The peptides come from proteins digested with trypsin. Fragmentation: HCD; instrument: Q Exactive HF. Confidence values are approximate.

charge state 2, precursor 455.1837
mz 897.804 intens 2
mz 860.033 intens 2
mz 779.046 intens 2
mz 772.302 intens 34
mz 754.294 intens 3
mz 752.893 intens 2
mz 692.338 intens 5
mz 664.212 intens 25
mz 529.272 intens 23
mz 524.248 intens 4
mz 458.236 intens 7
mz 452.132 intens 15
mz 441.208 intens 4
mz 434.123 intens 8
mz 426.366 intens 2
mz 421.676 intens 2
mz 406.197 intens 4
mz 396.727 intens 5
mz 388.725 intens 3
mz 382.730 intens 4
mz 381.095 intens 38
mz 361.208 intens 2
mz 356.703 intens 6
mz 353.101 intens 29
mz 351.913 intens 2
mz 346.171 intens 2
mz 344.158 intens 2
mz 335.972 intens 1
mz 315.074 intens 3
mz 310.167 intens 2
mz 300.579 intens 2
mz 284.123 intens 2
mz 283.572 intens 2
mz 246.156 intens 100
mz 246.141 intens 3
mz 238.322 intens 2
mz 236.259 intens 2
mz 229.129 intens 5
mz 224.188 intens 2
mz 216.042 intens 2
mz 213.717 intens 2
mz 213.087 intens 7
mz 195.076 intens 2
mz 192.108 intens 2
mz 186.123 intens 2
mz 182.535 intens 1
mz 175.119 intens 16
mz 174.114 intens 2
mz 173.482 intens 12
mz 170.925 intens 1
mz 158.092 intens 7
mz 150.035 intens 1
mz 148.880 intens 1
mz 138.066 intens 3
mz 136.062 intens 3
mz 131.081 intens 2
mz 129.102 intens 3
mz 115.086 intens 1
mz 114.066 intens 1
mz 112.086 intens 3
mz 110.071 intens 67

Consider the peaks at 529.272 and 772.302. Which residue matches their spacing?
The gap equals 243.030 and corresponds to tyrosine (Y) with phosphorylation, which has a residue mass of 243.030.

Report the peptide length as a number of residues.
The peptide has 7 residues.

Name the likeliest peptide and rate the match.
HY(ph)APDAR [secure]

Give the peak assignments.
y1 175.119; y2 246.156; y4 458.236; y5 529.272; y6 772.302; b2 381.095; b3 452.132; b5 664.212; y1-NH3 158.092; y2-NH3 229.129; y3-NH3 344.158; y4-NH3 441.208; y6-H2O 754.294; b3-H2O 434.123; a2 353.101; prec-H3PO4++ 406.197; internal PD 213.087; internal APD 284.123; internal Y(ph)A 315.074; imm. H 110.071; imm. R-NH3 112.086; imm. Y(ph) 216.042

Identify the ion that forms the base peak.
For m/z 246.156, the assignment is y2: the last 2 residues (AR), charge 1+.